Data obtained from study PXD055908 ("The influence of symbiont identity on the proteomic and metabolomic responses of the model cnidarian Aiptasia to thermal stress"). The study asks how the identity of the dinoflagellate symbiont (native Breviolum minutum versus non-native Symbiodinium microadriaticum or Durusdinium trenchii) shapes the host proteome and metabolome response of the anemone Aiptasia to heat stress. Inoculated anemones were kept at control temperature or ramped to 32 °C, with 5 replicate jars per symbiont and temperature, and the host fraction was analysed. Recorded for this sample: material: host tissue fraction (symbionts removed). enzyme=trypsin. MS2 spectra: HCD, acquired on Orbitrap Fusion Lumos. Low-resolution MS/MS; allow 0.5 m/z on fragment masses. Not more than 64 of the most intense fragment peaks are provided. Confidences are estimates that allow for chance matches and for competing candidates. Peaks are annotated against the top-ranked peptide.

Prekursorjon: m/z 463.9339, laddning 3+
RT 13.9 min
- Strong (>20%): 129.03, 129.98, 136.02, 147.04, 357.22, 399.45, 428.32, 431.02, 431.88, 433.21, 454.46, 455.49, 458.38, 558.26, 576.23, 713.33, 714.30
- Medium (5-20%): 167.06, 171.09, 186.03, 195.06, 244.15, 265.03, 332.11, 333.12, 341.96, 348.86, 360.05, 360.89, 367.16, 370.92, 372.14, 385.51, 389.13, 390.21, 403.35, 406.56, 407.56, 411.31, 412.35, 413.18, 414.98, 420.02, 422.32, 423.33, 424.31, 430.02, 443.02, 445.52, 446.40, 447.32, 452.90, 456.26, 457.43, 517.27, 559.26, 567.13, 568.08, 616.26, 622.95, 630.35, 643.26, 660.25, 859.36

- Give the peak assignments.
  y_1 +K (147.04), y_3 +NQ (389.13), y_4 +K (517.27), y_5 +V (616.26), y_6 +P (713.33), y_6(2+) (357.22), y_8(2+) +VT (457.43), b_5 (576.23), b_2(2+) or y_1-18 (129.03), Y immonium (136.02), y_6 M+1 (714.30)

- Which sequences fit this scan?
  * KQGYVTPVKNQK	near certain

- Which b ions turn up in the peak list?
  b5.